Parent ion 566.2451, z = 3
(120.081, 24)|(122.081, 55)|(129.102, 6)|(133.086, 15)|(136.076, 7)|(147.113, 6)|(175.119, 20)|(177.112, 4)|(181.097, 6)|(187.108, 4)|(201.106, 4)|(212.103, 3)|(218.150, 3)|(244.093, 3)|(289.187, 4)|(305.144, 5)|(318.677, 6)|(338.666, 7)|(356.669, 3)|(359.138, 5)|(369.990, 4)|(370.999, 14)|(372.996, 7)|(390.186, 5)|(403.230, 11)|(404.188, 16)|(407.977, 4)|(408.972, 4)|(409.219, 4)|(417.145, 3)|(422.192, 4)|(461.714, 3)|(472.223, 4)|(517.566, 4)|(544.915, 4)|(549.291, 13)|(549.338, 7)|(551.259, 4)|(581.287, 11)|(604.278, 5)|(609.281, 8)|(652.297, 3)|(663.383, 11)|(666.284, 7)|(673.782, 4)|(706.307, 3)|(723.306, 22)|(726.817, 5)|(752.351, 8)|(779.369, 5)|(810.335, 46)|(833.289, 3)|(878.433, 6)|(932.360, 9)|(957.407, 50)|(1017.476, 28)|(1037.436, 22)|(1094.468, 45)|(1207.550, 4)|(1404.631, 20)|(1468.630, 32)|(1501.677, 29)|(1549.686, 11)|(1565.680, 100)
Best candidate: M[Oxidation]PGGMIHFSGFDNDR 0.90 or MPGGM[Oxidation]IHFSGFDNDR 0.10
PTMs: oxidation on M1 | Calculated mass: 1695.7134 Da | Mass error: +0.1 ppm | Protein match: Inactive serine protease 35 (PRSS35, Q8N3Z0) | Residues: 302-316 | Protein's organism: Homo sapiens | Neutral mass: 1695.713 Da | Residues the ladder does not order: F11-D12, N13-D14
Labelled peaks, taking the likeliest candidate: y8 (957.407) | y7 (810.335) | y9 (1094.468) | imm F (120.081) | y6 (723.306) | y1 (175.119) | y3 (404.188) | y14 (1549.686) | y5 (666.284) | b2-CH4SO (181.097) | y13 2+ (726.817) | b4 (359.138) | y10 2+ (604.278) | p-CH4SO 3+ (544.915) | y10 (1207.550) | PGG internal (212.103)

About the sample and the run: Organism: Homo sapiens. Sample conditions: strain: primary fibroblasts; material: cells; genotype: doxycycline-inducible PRSS35-BirA-HA; treatment: doxycycline + biotin; dose: 20 ng/ml doxycycline, 50 uM biotin; time: 16 h pre-treatment then 24 h with biotin; extract: streptavidin pull-down of biotinylated proteins. Proteins were proteolysed with trypsin. Note that the instrument was Q Exactive HF.